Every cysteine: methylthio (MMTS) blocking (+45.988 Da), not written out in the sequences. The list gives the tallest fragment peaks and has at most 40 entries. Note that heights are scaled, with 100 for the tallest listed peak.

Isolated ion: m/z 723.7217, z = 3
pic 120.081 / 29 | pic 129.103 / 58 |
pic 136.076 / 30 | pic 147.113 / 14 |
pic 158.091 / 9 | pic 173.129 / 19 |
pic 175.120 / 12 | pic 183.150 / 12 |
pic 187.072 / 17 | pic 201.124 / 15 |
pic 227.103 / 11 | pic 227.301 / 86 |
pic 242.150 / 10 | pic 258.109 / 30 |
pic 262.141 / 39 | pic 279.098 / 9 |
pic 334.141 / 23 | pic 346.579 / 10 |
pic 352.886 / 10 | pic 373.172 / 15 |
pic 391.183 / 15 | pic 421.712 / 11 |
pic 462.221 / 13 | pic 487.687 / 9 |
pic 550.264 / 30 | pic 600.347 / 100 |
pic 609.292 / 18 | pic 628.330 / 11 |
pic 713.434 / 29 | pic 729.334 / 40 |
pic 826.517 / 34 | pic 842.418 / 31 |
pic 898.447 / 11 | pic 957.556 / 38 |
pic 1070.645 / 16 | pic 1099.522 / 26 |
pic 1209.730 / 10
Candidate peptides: {"HASNTFAIQEIMILPIGASR": "high"}
PTMs: none; Molecular formula: C96H157N27O28S; Monoisotopic mass: 2168.1412 Da; Precursor error: +0.9 ppm; Share of listed intensity explained: 49%; Neutral mass: 2168.143 Da; Order not shown by the fragments: H1-A7, Q9-E10, P15-S19
What each peak is:
175.120 y1
600.347 y6
713.434 y7
826.517 y8
957.556 y9
1070.645 y10
729.334 b7
842.418 b8
421.712 b8^2
1099.522 b10
550.264 b10^2
158.091 y1-NH3
242.150 int(IQ)
258.109 int(QE)
120.081 imm F

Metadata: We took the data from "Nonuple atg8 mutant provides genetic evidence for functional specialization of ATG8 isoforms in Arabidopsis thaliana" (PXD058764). The specimen is from Arabidopsis thaliana. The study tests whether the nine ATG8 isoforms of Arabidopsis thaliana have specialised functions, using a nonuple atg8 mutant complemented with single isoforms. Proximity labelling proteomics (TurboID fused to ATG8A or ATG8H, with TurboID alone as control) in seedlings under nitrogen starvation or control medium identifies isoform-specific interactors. Sample details: strain: Col-0; material: seedlings, 7-day-old; extract: streptavidin pull-down of biotinylated proteins, on-bead trypsin digest. The digest was prepared with trypsin. MS instrument: Orbitrap Exploris 480 | fragmentation: HCD.